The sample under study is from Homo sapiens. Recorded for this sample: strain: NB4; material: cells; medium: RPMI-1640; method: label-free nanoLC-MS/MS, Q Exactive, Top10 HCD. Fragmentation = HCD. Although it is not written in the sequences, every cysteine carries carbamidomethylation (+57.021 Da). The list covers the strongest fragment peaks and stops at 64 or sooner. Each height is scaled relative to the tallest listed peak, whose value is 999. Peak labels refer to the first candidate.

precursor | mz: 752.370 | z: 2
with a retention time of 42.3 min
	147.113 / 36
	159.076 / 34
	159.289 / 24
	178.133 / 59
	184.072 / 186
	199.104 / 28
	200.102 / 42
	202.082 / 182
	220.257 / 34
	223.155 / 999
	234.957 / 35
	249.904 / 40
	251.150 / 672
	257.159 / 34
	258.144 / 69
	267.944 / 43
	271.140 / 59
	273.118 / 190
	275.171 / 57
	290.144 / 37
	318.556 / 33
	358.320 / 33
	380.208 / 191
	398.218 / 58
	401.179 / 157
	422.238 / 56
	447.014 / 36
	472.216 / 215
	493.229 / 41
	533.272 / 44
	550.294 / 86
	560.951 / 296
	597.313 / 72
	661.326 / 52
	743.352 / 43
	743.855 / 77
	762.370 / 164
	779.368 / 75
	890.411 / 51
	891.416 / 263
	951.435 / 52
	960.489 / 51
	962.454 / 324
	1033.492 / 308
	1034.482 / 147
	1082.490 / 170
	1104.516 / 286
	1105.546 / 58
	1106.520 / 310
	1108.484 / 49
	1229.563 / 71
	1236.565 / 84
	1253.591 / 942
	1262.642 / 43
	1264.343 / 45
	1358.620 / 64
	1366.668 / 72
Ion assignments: 147.113 -> y1 | 200.102 -> int AQ | 223.155 -> a2 | 251.150 -> b2 | 257.159 -> y2-H2O | 258.144 -> y2-NH3 | 275.171 -> y2 | 380.208 -> b3-H2O | 398.218 -> b3 | 422.238 -> y3 | 533.272 -> y4-NH3 | 550.294 -> y4 | 597.313 -> b5 | 743.855 -> precursor-NH3^2 | 779.368 -> y6 | 1082.490 -> b9 | 1106.520 -> y9 | 1229.563 -> b10 | 1236.565 -> y10-NH3 | 1253.591 -> y10 | 1366.668 -> y11
Proposed sequence: HIFAQQNDQFQK - 99%
Theoretical neutral mass: 1502.7266 Da
Intensity explained: 53%
Backbone bonds with an ion: 9 of 11
Source protein: Elongator complex protein 2 (ELP2, Q6IA86)
Species: Homo sapiens
Precursor neutral mass: 1502.725 Da